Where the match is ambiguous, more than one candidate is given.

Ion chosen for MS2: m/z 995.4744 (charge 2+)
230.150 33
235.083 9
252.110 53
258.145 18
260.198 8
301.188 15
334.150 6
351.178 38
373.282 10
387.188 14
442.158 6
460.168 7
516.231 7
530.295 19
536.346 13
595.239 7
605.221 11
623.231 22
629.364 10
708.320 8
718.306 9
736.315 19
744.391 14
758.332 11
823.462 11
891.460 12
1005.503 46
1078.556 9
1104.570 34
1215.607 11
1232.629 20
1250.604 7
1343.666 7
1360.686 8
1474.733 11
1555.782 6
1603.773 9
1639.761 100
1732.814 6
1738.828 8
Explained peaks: y10 at 1078.56, y12 +GD at 1250.60, y15 +PYE at 1639.76, y16 +V at 1738.83, b2 +NH at 252.11, b3 +V at 351.18, b2-NH3 at 235.08, b3-NH3 at 334.15
First choice: NHVPYEGDASFLTGPTER, about even, 60%

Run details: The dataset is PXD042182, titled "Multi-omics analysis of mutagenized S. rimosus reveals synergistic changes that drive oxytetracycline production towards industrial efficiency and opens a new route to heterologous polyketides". Sample origin: Streptomyces rimosus subsp. rimosus. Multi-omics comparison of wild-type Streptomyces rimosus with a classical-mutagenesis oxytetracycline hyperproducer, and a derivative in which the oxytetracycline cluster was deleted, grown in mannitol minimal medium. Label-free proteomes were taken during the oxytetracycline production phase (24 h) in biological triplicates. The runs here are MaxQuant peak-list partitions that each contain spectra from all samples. Protease used: trypsin. Run on Q Exactive HF. Multiply charged fragments may be listed at their singly charged m/z, since the data were charge-deconvoluted.